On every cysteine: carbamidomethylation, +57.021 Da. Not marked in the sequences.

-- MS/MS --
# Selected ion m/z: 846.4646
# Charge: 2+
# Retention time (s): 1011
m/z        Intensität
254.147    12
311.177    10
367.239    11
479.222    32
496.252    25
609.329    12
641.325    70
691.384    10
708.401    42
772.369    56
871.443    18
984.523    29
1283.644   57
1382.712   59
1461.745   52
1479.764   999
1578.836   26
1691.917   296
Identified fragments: 641.325: y5+, 772.369: y6+, 871.443: y7+, 984.523: y8+, 1283.644: y12+, 1382.712: y13+, 1479.764: y14+, 1578.836: y15+, 708.401: b8+, 1461.745: y14-H2O+, 1691.917: p+, 254.147: internal PVG, 496.252: internal PVGGNA
Best hit: LVPVGGNALVMTHEVR, 99%
PTMs: none | Elemental formula: C74H126N22O21S | Matched intensity: 96% | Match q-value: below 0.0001 | Protein match: Serine/threonine protein kinase (Amuc_0078, B2ULD4) | Position in protein: 632-647 | Organism: Akkermansia muciniphila

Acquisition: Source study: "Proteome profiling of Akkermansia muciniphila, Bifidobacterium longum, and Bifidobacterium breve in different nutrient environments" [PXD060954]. The sample material stems from Akkermansia muciniphila ATCC BAA-835. Experimental condition: strain: ATCC BAA-835; treatment: monoculture; medium: BHI base medium; material: cell pellet; time: 24 h. Proteins were subjected to digestion with trypsin. The instrument used was timsTOF Pro.